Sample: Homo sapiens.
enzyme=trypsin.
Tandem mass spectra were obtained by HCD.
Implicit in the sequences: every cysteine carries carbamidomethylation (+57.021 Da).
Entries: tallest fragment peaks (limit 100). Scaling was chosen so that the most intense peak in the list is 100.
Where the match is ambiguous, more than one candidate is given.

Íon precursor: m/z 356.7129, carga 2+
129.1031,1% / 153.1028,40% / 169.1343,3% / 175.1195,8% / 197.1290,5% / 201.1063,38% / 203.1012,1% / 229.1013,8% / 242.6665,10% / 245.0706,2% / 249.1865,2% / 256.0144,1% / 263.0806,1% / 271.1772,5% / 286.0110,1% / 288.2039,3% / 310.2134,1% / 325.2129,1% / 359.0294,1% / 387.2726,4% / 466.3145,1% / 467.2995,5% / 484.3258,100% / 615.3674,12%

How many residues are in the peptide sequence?
Length: 6 residues.

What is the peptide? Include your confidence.
PMPVIR
Estimated probability: 99%
Also possible: -

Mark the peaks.
169.13 is int. PV-CO, 175.12 is y1+, 197.13 is int. PV, 201.11 is a2+, 229.10 is b2+, 242.67 is y4++, 271.18 is y2-NH3+, 288.20 is y2+, 310.21 is int. PVI, 387.27 is y3+, 466.31 is y4-H2O+, 467.30 is y4-NH3+, 484.33 is y4+, 615.37 is y5+